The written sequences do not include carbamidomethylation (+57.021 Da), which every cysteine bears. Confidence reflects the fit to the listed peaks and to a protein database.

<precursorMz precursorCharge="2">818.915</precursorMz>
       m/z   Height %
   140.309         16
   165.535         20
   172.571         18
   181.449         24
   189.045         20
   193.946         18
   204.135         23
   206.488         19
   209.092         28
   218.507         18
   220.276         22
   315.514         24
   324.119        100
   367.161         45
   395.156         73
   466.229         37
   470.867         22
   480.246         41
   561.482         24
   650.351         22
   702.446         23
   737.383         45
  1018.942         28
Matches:
- EPDAVQFLSGIFEGK 90%
Modifications: none | Chemical formula: C75H113N17O24 | Theoretical neutral mass: 1635.8144 Da | Explained intensity: 47% | Bond coverage: 4 of 14 | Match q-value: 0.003 | From protein: Chorismate synthase (aroC, A5FB38) | Position in protein: 61-75 | Protein's organism: Flavobacterium johnsoniae | Measured neutral mass: 1635.815 Da | Order not shown by the fragments: E1-L8, G10-I11, F12-E13, G14-K15
Peaks accounted for: 204.135 (y2) | 209.092 (b2-18) | 324.119 (b3-18) | 395.156 (b4-18) | 480.246 (y4) | 650.351 (y6) | 737.383 (y7)

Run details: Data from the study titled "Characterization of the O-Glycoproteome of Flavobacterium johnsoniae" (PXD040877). Derived from Flavobacterium johnsoniae UW101. Sample details: strain: UW101; extract: SDS-PAGE gel bands, trypsin digest. Enzyme used for proteolysis: trypsin. MS used: Orbitrap Fusion Lumos.